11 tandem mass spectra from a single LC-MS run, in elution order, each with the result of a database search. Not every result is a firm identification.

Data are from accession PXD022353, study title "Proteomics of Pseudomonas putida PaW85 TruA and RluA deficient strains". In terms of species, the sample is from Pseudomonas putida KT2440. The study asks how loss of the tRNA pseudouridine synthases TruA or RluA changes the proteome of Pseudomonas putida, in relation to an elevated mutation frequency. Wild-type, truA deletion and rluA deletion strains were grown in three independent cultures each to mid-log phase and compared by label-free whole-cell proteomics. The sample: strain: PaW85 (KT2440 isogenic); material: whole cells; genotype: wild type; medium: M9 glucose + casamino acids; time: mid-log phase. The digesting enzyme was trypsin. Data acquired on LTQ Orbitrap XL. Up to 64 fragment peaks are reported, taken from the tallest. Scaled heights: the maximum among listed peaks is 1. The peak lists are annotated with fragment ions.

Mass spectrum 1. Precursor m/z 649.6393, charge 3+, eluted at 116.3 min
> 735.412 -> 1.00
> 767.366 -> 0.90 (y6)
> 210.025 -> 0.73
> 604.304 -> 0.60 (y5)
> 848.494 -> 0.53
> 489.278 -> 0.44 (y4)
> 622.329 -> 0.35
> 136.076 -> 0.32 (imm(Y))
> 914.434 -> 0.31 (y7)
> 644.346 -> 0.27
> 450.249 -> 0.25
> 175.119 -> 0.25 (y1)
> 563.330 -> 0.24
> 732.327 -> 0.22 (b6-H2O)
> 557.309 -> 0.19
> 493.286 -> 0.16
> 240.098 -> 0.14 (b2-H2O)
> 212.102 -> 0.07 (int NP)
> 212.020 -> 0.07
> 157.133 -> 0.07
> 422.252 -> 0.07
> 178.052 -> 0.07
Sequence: EQYKSNPNAFYDSLNR as its M+1 isotope (high, 90%)
Molecular formula: C85H124N24O29
Protein: Toluene tolerance protein (ttg2D, Q88P91)
Order not shown by the fragments: E1-A9, S13-N15

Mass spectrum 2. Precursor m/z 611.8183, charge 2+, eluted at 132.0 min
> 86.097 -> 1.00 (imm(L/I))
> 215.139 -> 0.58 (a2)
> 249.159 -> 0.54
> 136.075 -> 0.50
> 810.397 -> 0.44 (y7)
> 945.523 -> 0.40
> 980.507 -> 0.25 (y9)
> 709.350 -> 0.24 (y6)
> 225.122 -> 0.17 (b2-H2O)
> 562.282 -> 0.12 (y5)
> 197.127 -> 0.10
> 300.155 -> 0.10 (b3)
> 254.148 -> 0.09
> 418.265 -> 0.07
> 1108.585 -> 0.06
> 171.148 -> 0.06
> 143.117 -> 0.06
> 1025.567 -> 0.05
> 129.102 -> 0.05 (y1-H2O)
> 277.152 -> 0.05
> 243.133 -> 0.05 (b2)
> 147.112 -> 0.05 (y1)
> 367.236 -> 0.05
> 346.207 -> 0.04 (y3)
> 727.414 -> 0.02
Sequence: ELGLTFSEAQK (moderate, 80%) / ELGLTFTDAQK (very low, 5%)
More than one peptide fits the precursor and some of the fragments.

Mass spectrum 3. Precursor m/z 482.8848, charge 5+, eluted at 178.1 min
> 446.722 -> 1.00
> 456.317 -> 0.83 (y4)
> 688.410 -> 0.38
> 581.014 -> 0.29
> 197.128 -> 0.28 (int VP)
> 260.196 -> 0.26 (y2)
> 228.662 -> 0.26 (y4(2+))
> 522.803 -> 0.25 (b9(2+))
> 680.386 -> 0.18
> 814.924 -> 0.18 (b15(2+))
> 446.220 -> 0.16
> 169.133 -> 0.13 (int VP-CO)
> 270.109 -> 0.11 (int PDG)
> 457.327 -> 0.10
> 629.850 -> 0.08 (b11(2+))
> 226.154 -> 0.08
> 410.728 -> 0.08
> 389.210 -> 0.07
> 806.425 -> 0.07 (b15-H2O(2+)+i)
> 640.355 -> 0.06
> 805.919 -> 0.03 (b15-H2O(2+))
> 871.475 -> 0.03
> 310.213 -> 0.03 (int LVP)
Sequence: KKYVHIGFAVDTPDGLLVPVIK as its M+1 isotope (high, 90%)
Molecular formula: C115H185N27O29
Protein: Acetyltransferase component of pyruvate dehydrogenase complex (aceF, Q88QZ6)
Order not shown by the fragments: K1-A9, V10-D11, T12-G15, L16-V18, P19-V20, I21-K22

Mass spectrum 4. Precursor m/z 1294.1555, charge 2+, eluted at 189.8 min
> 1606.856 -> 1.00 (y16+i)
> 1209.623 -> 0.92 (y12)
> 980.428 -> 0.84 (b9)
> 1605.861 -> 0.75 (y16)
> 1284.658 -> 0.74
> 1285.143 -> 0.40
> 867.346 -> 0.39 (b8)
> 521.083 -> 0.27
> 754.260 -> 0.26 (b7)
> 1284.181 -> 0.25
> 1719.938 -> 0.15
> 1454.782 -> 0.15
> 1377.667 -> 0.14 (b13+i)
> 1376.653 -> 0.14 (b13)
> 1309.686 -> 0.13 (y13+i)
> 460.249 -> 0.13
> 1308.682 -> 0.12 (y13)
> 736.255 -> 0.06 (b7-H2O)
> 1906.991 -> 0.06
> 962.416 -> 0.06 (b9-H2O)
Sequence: EHAEDGDILPTVVPAGPDNPLGPFK as its M+2 isotope (low, 60%) / something else (low, 40%)

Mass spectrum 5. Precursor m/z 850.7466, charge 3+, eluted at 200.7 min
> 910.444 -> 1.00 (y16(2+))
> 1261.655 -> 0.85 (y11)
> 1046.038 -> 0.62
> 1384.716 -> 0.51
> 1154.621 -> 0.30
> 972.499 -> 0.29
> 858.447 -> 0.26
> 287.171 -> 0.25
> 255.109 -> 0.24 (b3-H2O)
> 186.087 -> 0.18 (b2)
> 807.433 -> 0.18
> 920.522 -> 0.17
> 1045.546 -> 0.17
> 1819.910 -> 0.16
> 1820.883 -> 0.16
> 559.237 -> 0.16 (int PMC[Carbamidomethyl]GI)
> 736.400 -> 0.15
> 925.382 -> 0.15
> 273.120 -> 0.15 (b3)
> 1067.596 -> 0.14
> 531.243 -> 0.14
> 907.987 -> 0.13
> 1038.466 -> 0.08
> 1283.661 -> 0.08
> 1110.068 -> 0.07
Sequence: GQSAGQSIPMC[Carbamidomethyl]GIPFHSLEGYLAK as its M+2 isotope (low, 50%) / GQSAGQ[Deamidated]SIPMC[Carbamidomethyl]GIPFHSLEGYLAK as its M+1 isotope (very low, 5%) / something else (low, 45%)
The extra dalton could be deamidation or an isotope peak.

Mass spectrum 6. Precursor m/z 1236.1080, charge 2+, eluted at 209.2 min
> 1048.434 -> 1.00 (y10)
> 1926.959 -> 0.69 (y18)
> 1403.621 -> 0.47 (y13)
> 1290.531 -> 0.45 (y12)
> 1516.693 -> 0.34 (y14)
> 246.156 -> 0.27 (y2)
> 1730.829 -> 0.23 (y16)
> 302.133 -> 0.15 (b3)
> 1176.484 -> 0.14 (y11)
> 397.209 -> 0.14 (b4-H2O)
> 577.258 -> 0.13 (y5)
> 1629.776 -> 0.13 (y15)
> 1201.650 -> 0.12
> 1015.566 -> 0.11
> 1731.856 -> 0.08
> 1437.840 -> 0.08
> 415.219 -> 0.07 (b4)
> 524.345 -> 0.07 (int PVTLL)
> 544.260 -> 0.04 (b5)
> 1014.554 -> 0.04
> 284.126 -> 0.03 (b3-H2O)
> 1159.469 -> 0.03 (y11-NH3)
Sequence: AETLEPVTLLLNQPAGMDSEDAR as its M+1 isotope (very high, 99%)
Molecular formula: C104H172N28O39S
Protein: Dual-specificity RNA pseudouridine synthase RluF (PP_1191, Q88NL6)
Order not shown by the fragments: A1-T3, P6-V7, P14-D18, S19-D21, A22-R23

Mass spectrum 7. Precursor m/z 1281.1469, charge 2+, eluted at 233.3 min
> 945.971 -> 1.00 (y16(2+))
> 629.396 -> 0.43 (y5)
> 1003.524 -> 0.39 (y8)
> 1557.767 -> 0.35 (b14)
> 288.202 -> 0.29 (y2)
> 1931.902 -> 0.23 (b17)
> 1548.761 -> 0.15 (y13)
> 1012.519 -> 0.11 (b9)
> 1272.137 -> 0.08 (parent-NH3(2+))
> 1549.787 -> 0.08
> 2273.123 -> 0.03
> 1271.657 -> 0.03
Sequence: AALWLDGREPGLYDMQDVLELR as its M+1 isotope (low, 60%) / something else (low, 40%)

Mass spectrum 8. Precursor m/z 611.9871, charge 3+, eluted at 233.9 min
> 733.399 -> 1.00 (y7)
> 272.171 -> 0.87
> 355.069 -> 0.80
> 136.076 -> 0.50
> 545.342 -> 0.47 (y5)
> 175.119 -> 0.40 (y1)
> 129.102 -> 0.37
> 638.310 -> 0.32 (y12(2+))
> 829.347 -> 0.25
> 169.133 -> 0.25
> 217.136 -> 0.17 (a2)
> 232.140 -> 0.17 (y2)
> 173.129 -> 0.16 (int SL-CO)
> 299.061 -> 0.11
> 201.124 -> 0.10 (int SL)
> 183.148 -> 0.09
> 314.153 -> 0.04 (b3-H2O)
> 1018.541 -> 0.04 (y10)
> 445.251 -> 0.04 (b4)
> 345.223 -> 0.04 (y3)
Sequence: LMSLIPC[Carbamidomethyl]DGIGMSLLGR as its M+1 isotope (very high, 99%)
Molecular formula: C78H137N21O23S3
Protein: histidine kinase (PP_3364, Q88HJ2)
Order not shown by the fragments: L1-L4, P6-C7, D8-I10, G11-M12, S13-L14

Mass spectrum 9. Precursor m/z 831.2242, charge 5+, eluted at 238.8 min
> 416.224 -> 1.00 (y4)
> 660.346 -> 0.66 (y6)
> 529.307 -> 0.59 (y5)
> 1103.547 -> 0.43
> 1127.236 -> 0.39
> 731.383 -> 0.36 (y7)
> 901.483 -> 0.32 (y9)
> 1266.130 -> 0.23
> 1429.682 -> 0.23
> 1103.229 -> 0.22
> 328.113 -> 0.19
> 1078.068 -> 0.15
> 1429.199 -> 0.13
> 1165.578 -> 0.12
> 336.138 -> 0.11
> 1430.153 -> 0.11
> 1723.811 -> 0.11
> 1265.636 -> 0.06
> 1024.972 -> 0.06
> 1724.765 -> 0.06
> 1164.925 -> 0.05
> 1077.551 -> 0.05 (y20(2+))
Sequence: GQSLMQKPPVESMDGLWLPHERETVGSFLGLAMIGSPR as its M+1 isotope (low, 60%) / something else (low, 40%)

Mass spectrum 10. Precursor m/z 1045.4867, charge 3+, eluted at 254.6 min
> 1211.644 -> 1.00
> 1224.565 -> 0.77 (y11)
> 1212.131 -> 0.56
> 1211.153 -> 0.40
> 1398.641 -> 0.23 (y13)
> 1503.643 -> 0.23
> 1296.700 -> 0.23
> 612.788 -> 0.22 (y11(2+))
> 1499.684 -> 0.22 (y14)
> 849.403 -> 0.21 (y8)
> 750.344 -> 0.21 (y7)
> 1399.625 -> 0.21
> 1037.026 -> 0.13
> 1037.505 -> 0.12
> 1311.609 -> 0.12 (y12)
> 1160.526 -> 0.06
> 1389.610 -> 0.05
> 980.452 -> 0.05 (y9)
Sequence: WLFDGPEGQEM[Oxidation]VNITSSPFMVNTADAMK as its M+3 isotope (high, 85%) / something else (very low, 15%)
Molecular formula: C137H207N33O45S3
Protein: LysR family transcriptional regulator (PP_1262, Q88NF0)
Order not shown by the fragments: W1-I14, P18-F19, N22-K28

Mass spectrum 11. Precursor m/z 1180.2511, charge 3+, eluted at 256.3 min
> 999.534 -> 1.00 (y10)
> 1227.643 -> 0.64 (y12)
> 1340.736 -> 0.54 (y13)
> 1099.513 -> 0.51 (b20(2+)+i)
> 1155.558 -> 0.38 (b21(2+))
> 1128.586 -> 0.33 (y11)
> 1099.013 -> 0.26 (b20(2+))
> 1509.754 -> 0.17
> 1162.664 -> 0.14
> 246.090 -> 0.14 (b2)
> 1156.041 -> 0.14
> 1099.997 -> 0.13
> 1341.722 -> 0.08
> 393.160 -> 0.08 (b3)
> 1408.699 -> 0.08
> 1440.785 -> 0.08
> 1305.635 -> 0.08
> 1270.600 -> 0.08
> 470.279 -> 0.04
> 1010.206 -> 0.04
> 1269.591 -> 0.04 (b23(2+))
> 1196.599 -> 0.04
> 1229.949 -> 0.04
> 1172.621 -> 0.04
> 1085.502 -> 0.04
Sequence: NMFQAMEQTLAEHHASISAVIVEPLIQGAGGMR as its M+2 isotope (low, 60%) / something else (low, 40%)